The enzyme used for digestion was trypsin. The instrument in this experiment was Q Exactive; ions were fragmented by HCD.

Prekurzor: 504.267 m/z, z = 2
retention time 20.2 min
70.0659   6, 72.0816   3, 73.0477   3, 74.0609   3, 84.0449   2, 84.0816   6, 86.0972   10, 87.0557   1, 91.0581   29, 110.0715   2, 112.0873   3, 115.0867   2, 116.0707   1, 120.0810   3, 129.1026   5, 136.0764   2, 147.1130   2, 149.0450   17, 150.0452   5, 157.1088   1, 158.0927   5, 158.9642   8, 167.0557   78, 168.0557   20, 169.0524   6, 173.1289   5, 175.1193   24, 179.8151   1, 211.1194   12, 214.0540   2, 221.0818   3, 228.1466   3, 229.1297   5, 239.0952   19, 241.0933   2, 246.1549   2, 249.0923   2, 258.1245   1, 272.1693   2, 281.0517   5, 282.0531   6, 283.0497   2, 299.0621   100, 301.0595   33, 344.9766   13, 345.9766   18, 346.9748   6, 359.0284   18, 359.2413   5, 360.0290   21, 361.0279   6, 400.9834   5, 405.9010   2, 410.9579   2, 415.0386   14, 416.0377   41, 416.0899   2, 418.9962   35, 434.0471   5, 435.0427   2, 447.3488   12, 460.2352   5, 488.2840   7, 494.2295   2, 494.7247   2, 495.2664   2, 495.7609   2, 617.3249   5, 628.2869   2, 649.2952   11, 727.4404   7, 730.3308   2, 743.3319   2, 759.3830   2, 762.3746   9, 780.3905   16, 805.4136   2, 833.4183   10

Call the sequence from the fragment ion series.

The precursor is at m/z 504.267, its charge is 2+, and its neutral mass is 1006.519 Da.

Stepping through the y ions from the C-terminus, beginning from water plus a proton (19.018):
y1 175.1193: +156.1015 = R
y2 246.1549: +71.0356 = A
y3 359.2413: +113.0864 = L/I
y4 488.2840: +129.0427 = E
y5 617.3249: +129.0409 = E
y6 780.3905: +163.0656 = Y
Beyond the last y ion, up to the whole peptide (MH+): 227.14 = a mass that would fit A + R, or L/I + N, or Q + V

b series read N-terminus first; origin at a proton (1.007):
b2 228.1466: +227.1393 = a mass that would fit A + R, or L/I + N, or Q + V
b? 649.2952: +421.1486 = an open gap
b? 762.3746: +113.0794 = L/I
b? 833.4183: +71.0437 = A
What is left from the last b ion to MH+ less water: 156.10 = R

These steps get as far as <227.1393>YEELAR, leaving the gaps open. L stands for leucine or isoleucine, which have the same mass.

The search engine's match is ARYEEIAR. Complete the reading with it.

- AR: calculated 227.138, observed 227.1393
Total: 1006.520 Da calculated, 1006.519 Da from the precursor.

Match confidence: near certain, 99%
Ion assignments:
mz,ion
84.0449,imm(E-H2O)
86.0972,imm(L/I)
112.0873,imm(R-NH3)
136.0764,imm(Y)
157.1088,y1-H2O
158.0927,y1-NH3
175.1193,y1
211.1194,b2-NH3
228.1466,b2
229.1297,y2-NH3
246.1549,y2
359.2413,y3
460.2352,y7-NH3^2
488.2840,y4
495.2664,precursor-H2O^2
617.3249,y5
649.2952,b5
762.3746,b6
780.3905,y6
833.4183,b7